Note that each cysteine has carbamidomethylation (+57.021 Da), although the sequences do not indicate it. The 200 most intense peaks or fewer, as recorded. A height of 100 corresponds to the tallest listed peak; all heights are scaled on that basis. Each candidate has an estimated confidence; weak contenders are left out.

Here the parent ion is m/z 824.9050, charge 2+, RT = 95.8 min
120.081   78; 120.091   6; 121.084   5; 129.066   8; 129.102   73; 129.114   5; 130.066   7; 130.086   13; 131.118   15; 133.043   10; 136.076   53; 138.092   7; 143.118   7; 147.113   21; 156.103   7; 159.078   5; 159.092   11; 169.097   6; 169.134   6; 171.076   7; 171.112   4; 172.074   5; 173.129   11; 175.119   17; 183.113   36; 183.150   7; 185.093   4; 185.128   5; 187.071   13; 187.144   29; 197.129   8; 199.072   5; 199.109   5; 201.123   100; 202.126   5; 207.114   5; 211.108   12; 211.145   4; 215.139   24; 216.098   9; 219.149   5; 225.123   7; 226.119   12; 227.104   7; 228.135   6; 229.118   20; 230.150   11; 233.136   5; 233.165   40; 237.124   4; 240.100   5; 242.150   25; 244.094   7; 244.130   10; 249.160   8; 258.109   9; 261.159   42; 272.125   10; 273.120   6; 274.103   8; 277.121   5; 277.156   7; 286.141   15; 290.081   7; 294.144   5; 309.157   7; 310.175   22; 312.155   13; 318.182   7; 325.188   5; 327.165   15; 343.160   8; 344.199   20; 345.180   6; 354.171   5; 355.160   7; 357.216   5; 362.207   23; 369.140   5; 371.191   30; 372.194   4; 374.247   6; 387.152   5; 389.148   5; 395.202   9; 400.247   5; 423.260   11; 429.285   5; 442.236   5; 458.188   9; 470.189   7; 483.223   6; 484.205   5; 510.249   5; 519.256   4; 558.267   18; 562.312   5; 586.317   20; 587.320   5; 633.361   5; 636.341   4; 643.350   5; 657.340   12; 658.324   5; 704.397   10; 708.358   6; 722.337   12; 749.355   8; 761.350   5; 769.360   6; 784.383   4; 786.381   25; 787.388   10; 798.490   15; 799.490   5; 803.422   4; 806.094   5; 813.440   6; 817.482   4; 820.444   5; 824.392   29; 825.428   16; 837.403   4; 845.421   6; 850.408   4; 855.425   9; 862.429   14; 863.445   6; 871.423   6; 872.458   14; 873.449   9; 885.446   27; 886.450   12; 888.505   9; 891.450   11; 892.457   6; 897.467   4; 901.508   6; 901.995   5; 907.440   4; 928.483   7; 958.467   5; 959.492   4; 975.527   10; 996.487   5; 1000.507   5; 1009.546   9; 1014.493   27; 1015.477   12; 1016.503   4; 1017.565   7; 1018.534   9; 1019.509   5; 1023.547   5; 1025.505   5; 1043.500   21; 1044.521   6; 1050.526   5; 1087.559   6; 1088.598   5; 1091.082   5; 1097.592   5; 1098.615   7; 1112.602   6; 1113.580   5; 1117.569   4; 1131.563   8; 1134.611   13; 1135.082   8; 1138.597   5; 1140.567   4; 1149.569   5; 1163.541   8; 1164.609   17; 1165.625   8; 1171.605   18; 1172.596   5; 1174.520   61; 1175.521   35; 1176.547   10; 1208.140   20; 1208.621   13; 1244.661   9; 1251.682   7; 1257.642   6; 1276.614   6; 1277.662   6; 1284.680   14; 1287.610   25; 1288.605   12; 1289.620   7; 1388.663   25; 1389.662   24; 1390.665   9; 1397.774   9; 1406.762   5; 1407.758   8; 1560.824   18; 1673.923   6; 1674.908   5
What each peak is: 120.081 = F immonium, 121.084 = F immonium M+1, 129.114 = R immonium, 133.043 = C(cam) immonium, 136.076 = Y immonium, 175.119 = y1, 233.165 = a2, 261.159 = b2, 344.199 = b3-H2O, 362.207 = b3, 389.148 = internal CEV, 395.202 = y3, 483.223 = internal VYGY, 558.267 = y4, 657.340 = y5, 769.360 = y6-NH3, 786.381 = y6, 787.388 = y6 M+1, 845.421 = b7-H2O, 863.445 = b7, 885.446 = y7, 886.450 = y7 M+1, 996.487 = y8-H2O, 1014.493 = y8, 1174.520 = y9, 1175.521 = y9 M+1, 1287.610 = y10, 1288.605 = y10 M+1, 1388.663 = y11, 1389.662 = y11 M+1, 1390.665 = y11 M+2
Ranking:
* FLTLCEVEVYGYR	99%
Chemical formula: C76H113N17O22S
Theoretical neutral mass: 1647.7967 Da
Mass error: -0.7 ppm
Explained intensity: 29%
Backbone bonds with an ion: 10 of 12
Source protein: Fucose binding lectin (B5AXH0)
Position in protein: 153-165
Protein's organism: Dicentrarchus labrax
Residues the ladder does not order: F1-L2, G11-Y12

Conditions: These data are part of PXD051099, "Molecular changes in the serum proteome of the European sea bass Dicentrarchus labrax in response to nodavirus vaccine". The sample derives from Dicentrarchus labrax. Sample conditions: material: blood serum. Protein cleavage by trypsin. Spectrometer: Orbitrap Exploris 480.